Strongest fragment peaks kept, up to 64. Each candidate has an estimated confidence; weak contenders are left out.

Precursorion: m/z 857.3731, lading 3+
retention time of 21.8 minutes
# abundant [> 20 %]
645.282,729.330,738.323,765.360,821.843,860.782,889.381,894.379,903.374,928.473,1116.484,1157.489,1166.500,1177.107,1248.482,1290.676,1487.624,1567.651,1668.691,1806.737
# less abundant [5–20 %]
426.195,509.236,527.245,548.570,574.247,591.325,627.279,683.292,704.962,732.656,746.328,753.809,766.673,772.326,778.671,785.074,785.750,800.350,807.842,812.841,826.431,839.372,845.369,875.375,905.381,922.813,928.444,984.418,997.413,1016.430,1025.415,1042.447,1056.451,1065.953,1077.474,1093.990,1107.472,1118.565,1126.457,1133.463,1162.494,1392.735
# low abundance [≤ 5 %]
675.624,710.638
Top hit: HTFGMATEEEDKEHYPGSTTTTT (fairly high, 90%)
Modified residues: none
Matched intensity: 32%
Bonds covered: 9 of 22
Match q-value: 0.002
Measured neutral mass: 2569.097 Da
Cleavage: one end was not made by the enzyme
Order not fixed by the main ion series: H1-T2, F3-M5, K12-H14, P16-T23
Fragment assignments: y_8 at 765.360 | y_21++ at 1166.500 | b_5 at 574.247 | b_6 +A at 645.282 | b_7 +T at 746.328 | b_8 +E at 875.375 | b_10 +EE at 1133.463 | b_11 +D at 1248.482 | b_14++ +KEH at 821.843 | b_15++ +Y at 903.374 | y_15-H2O++ at 839.372 | y_21-H2O++ at 1157.489 | b_13-H2O at 1487.624 | b_14-H2O++ at 812.841 | b_15-H2O++ at 894.379

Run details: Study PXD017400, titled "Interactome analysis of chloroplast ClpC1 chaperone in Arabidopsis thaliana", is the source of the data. organism=Arabidopsis thaliana. Sample details: material: rosette leaf, StrepTactin affinity eluate. Peptides were produced with trypsin as the protease. The mass spectrometer was Q Exactive.